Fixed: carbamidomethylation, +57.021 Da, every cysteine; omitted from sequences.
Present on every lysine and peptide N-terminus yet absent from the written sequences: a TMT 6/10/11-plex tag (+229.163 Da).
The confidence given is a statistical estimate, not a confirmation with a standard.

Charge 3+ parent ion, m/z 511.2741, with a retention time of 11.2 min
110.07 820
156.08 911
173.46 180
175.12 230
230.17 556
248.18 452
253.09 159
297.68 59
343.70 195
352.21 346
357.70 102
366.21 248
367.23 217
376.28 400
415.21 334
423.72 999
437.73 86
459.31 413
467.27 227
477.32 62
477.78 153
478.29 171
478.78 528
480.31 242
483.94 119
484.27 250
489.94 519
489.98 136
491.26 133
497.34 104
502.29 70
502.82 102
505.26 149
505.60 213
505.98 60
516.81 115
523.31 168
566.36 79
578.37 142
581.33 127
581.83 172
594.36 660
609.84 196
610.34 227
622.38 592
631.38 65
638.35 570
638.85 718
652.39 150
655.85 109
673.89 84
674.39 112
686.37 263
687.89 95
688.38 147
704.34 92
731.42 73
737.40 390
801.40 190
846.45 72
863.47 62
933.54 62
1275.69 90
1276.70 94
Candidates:
1. HLNHDYM(ox)K, probability 0.99
Mods: oxidation on M7 | Share of listed intensity explained: 48% | Cleavages seen: 7 of 7 | Protein match: Protein Niban 1 (NIBAN1, Q9BZQ8) | Taxon: Homo sapiens | Order taken from the database: none
Peak identities:
- b5^2, 423.72
- immonium H, 110.07
- b3, 594.36
- y3-CH4SO, 622.38
- cleaved tag, 230.17
- precursor-CH4SO^3, 489.94
- y2-CH4SO, 459.31
- y1, 376.28
- y4-CH4SO, 737.40
- b5-NH3^2, 415.21
- y3, 686.37
- b4^2, 366.21
- b2, 480.31
- b1, 367.23
- precursor-NH3^3, 505.60
- y4, 801.40
- y2, 523.31
- b4-NH3^2, 357.70
- a3, 566.36
- b4, 731.42
- b5, 846.45
- b3^2, 297.68

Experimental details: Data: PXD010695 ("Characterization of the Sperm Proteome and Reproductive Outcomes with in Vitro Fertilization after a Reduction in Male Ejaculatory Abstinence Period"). This sample is of Homo sapiens origin. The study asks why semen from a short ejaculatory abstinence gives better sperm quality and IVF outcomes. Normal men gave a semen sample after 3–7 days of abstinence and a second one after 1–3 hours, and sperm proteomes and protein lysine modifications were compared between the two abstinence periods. Sample details: material: sperm from semen; clinical group: normal. The digesting enzyme was trypsin. Spectra were acquired by HCD fragmentation; the instrument was Orbitrap Fusion.